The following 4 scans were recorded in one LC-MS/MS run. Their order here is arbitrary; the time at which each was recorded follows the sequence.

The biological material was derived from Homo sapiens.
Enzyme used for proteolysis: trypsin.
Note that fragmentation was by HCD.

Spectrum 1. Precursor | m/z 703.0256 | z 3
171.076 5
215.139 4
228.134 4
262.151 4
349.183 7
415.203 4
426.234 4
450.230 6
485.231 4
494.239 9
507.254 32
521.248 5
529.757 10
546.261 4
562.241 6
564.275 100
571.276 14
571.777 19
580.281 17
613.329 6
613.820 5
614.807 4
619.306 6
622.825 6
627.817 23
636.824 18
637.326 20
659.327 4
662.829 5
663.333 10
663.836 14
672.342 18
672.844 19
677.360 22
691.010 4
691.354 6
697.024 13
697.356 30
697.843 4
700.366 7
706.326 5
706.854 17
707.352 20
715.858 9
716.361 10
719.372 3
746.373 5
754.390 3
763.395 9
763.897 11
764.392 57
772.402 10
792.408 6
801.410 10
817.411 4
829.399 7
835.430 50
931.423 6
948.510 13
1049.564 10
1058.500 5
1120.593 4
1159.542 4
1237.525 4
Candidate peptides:
1. GSRNM[+15.9949]PGLSAATLASLGGTSSR, near certain
Peaks accounted for:
171.076 5 ?
215.139 4 int(TL)
228.134 4 int(LGG)
262.151 4 y2
349.183 7 y3
415.203 4 b4
426.234 4 int(PGLSA)
450.230 6 y4
485.231 4 b10-18^2
494.239 9 b10^2
507.254 32 y5
521.248 5 b11-17^2
529.757 10 b11^2
546.261 4 y6-18
562.241 6 b5
564.275 100 y6
571.276 14 b12-18^2
571.777 19 b12-18^2 iso1
580.281 17 b12^2
613.329 6 ?
613.820 5 ?
614.807 4 ?
619.306 6 ?
622.825 6 ?
627.817 23 b13-18^2
636.824 18 b13^2
637.326 20 b13^2 iso1
659.327 4 ?
662.829 5 ?
663.333 10 b14-18^2
663.836 14 b14-17^2
672.342 18 b14^2
672.844 19 b14^2 iso1
677.360 22 y7
691.010 4 ?
691.354 6 ?
697.024 13 parent-18^3
697.356 30 parent-17^3
697.843 4 ?
700.366 7 ?
706.326 5 ?
706.854 17 b15-18^2
707.352 20 b15-17^2
715.858 9 b15^2
716.361 10 b15^2 iso1
719.372 3 ?
746.373 5 y8-18
754.390 3 ?
763.395 9 b16-18^2
763.897 11 b16-18^2 iso1
764.392 57 y8
772.402 10 b16^2
792.408 6 ?
801.410 10 ?
817.411 4 y9-18
829.399 7 b8
835.430 50 y9
931.423 6 ?
948.510 13 y10
1049.564 10 y11
1058.500 5 b11
1120.593 4 y12
1159.542 4 b12
1237.525 4 ?
Retention time: 44.1 min

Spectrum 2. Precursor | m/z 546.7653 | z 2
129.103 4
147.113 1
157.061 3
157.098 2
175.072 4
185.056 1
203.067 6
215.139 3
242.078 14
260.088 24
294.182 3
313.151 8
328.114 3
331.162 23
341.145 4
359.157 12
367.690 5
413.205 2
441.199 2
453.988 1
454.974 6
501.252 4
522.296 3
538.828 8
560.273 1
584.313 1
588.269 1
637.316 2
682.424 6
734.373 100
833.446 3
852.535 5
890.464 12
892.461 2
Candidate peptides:
1. N[+0.9840]SGVPDDIFK, near certain
Peaks accounted for:
129.103 4 y1-18
147.113 1 y1
157.061 3 ?
157.098 2 int(GV)
175.072 4 a2
185.056 1 b2-18
203.067 6 b2
215.139 3 ?
242.078 14 b3-18
260.088 24 b3
294.182 3 y2
313.151 8 ?
328.114 3 int(PDD)
331.162 23 a4
341.145 4 b4-18
359.157 12 b4
367.690 5 y6^2
413.205 2 ?
441.199 2 int(PDDI)
453.988 1 ?
454.974 6 ?
501.252 4 ?
522.296 3 y4
538.828 8 ?
560.273 1 ?
584.313 1 ?
588.269 1 int(PDDIF)
637.316 2 y5
682.424 6 ?
734.373 100 y6
833.446 3 y7
852.535 5 ?
890.464 12 y8
892.461 2 ?
Retention time: 45.5 min

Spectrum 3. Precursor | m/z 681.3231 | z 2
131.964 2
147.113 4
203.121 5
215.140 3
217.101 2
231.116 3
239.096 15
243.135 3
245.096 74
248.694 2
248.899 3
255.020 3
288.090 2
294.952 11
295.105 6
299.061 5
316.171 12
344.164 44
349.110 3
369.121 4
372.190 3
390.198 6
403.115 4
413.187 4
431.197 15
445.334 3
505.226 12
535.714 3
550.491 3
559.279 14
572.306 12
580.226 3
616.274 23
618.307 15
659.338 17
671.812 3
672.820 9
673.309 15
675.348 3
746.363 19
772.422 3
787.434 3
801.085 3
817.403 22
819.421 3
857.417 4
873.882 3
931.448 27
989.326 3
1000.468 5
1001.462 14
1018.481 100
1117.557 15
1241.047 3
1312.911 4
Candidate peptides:
1. [+42.0106]-AMVSNAQLDNEK, near certain
Peaks accounted for:
131.964 2 ?
147.113 4 y1
203.121 5 int(MV-28)
215.140 3 ?
217.101 2 a2
231.116 3 int(MV)
239.096 15 ?
243.135 3 ?
245.096 74 b2
248.694 2 ?
248.899 3 ?
255.020 3 ?
288.090 2 ?
294.952 11 ?
295.105 6 ?
299.061 5 ?
316.171 12 a3
344.164 44 b3
349.110 3 ?
369.121 4 ?
372.190 3 y3-18
390.198 6 y3
403.115 4 ?
413.187 4 b4-18
431.197 15 b4
445.334 3 ?
505.226 12 y4
535.714 3 ?
550.491 3 ?
559.279 14 y10^2
572.306 12 ?
580.226 3 ?
616.274 23 b6
618.307 15 y5
659.338 17 ?
671.812 3 ?
672.820 9 parent-17^2
673.309 15 ?
675.348 3 ?
746.363 19 y6
772.422 3 ?
787.434 3 ?
801.085 3 ?
817.403 22 y7
819.421 3 ?
857.417 4 b8
873.882 3 ?
931.448 27 y8
989.326 3 ?
1000.468 5 y9-18
1001.462 14 y9-17
1018.481 100 y9
1117.557 15 y10
1241.047 3 ?
1312.911 4 ?
Retention time: 36.4 min

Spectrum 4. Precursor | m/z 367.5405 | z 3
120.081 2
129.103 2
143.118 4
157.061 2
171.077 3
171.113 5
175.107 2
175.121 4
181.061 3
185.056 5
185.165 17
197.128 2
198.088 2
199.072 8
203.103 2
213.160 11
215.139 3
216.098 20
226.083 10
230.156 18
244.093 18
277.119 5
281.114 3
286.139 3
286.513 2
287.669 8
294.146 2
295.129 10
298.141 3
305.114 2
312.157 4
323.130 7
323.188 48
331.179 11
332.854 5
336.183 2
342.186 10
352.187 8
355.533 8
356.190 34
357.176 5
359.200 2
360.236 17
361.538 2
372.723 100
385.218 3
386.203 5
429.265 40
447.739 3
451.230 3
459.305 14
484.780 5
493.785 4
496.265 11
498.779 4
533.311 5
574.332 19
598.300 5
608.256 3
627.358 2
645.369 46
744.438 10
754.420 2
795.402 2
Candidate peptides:
1. NEIVAN[+0.9840]VGKR, near certain
Peaks accounted for:
120.081 2 ?
129.103 2 ?
143.118 4 int(VA-28)
157.061 2 ?
171.077 3 ?
171.113 5 int(VA)
175.107 2 ?
175.121 4 y1
181.061 3 ?
185.056 5 ?
185.165 17 int(IV-28)
197.128 2 ?
198.088 2 ?
199.072 8 ?
203.103 2 ?
213.160 11 int(IV)
215.139 3 ?
216.098 20 a2
226.083 10 b2-18
230.156 18 y4^2
244.093 18 b2
277.119 5 ?
281.114 3 ?
286.139 3 int(VAN[+0.9840])
286.513 2 y8^3
287.669 8 y5^2
294.146 2 ?
295.129 10 ?
298.141 3 ?
305.114 2 ?
312.157 4 ?
323.130 7 ?
323.188 48 y6^2
331.179 11 ?
332.854 5 ?
336.183 2 ?
342.186 10 ?
352.187 8 ?
355.533 8 ?
356.190 34 ?
357.176 5 b3
359.200 2 ?
360.236 17 y3
361.538 2 parent-18^3
372.723 100 y7^2
385.218 3 ?
386.203 5 ?
429.265 40 y8^2
447.739 3 ?
451.230 3 ?
459.305 14 y4
484.780 5 y9-18^2
493.785 4 y9^2
496.265 11 ?
498.779 4 ?
533.311 5 ?
574.332 19 y5
598.300 5 ?
608.256 3 ?
627.358 2 ?
645.369 46 y6
744.438 10 y7
754.420 2 ?
795.402 2 ?
Retention time: 28.0 min